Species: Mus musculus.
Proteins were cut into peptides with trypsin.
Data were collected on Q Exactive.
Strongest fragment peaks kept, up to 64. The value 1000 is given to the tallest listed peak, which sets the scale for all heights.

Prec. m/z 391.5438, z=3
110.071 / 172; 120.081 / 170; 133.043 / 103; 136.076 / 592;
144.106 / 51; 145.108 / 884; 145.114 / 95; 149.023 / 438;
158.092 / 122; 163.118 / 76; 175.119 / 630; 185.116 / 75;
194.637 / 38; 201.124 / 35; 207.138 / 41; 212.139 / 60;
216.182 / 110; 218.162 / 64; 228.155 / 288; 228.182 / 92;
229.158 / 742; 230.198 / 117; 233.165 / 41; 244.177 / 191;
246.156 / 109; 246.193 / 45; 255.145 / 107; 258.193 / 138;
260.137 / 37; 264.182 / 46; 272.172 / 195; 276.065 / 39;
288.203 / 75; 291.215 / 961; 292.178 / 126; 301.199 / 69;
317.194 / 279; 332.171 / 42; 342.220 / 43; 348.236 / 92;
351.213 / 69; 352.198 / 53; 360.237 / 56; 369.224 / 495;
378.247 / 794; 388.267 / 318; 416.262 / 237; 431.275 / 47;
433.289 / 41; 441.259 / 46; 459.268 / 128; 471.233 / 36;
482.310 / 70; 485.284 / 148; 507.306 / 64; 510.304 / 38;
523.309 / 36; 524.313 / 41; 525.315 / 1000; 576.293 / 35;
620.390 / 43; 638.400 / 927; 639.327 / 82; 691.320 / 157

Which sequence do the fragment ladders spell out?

Precursor m/z 391.5438, charge 3+, neutral mass 1171.610 Da.

y series from the C-terminal end, starting value H2O + H+ (19.018):
y1 175.119: +156.101 = R
y2 272.172: +97.053 = P
y3 369.224: +97.052 = P
y4 482.310: +113.086 = L/I
From the last y ion up to MH+: 690.31 = unidentified residues

In the b series, reading runs from the N-terminus and begins at a proton (1.007):
b1 246.156: +245.149 = T with the terminal +144.10
b2 317.194: +71.038 = A
b3 416.262: +99.068 = V
b4 576.293: +160.031 = C(+57.02)
b5 691.320: +115.027 = D

Peptide match [iTRAQ4plex]-TAVC[Carbamidomethyl]DIPPR; calc. mass 1171.614 Da. The mass differences alone cannot distinguish L from I.

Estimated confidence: near certain, 99%
Labelled peaks: 145.11 is intact tag, 175.12 is y1, 369.22 is y3, 388.27 is a3, 317.19 is b2, 416.26 is b3, 272.17 is y2, 691.32 is b5, 158.09 is y1-17, 246.16 is b1, 255.15 is y2-17, 133.04 is immonium C(cam), 185.12 is y3^2+, 482.31 is y4, 351.21 is y3-18, 218.16 is a1, 352.20 is y3-17, 576.29 is b4